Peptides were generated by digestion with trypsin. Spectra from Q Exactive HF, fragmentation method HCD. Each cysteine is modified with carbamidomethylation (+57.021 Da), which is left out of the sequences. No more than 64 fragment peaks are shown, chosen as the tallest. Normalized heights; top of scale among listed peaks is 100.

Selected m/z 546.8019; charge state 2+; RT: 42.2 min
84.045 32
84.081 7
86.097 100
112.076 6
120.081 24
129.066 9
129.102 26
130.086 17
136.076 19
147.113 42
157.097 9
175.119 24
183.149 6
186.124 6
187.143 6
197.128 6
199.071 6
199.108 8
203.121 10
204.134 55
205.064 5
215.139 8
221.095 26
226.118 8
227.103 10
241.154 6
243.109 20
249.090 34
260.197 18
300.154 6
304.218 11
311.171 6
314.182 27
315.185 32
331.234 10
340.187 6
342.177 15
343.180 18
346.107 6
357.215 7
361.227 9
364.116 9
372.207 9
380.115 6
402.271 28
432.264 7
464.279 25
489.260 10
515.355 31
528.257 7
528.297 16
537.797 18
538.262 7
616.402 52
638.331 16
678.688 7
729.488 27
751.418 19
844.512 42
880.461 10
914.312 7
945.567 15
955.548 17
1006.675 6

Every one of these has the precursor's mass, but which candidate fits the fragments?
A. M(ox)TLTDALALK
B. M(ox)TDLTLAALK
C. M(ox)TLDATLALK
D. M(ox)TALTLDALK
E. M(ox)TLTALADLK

Select B (M(ox)TDLTLAALK). Matched b and y ions by option: 7 for A, 11 for B, 7 for C, 6 for D and 5 for E.

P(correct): 99%
Peak identities:
* 86.10 = Imm-L/I
* 616.40 = y6
* 844.51 = y8
* 147.11 = y1
* 249.09 = b2
* 515.36 = y5
* 402.27 = y4
* 729.49 = y7
* 129.10 = y1-H2O
* 221.10 = a2
* 464.28 = y9-H2O 2+
* 260.20 = y2
* 537.80 = precursor-H2O 2+
* 130.09 = y1-NH3
* 945.57 = y9
* 331.23 = y3
* 364.12 = b3
* 215.14 = internal LT
* 357.22 = internal TLAA
* 84.08 = Imm-K-NH3
* 346.11 = b3-H2O
* 197.13 = internal LT-H2O
* 187.14 = internal LT-CO